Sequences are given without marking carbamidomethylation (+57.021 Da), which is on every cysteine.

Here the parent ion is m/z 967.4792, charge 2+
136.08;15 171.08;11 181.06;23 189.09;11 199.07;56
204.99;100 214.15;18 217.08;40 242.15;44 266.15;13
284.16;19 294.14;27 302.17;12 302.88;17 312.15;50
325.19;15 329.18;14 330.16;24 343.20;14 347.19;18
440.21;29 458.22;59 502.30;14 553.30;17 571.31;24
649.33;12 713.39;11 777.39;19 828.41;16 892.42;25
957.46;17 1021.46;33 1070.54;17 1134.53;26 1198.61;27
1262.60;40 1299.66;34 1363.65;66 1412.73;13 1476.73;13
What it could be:
1. [Acetyl]-SSIQITGALEDQM[Oxidation]NQLK (fair, 80%)
Precursor neutral mass: 1932.944 Da
Peak labels:
189.09 → a2
199.07 → b2-18
214.15 → IQ-28 internal
217.08 → b2
242.15 → IQ internal
302.17 → a3
312.15 → b3-18
325.19 → QIT-18 internal
329.18 → SIQ internal
330.16 → b3
343.20 → QIT internal
440.21 → b4-18
458.22 → b4
502.30 → y4
553.30 → b5-18
571.31 → b5
649.33 → y5
713.39 → y6-64
777.39 → y6
828.41 → y7-64
892.42 → y7
957.46 → y8-64
1021.46 → y8
1070.54 → y9-64
1134.53 → y9
1198.61 → y11-64
1262.60 → y11
1299.66 → y12-64
1363.65 → y12
1412.73 → y13-64
1476.73 → y13

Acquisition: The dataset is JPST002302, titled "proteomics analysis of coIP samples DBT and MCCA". Sample from Mus musculus. The sample: genotype: wild type; treatment: anti-MCCA antibody pull-down. Digestion was done with trypsin. The measurements used Q Exactive as the mass spectrometer and HCD for fragmentation.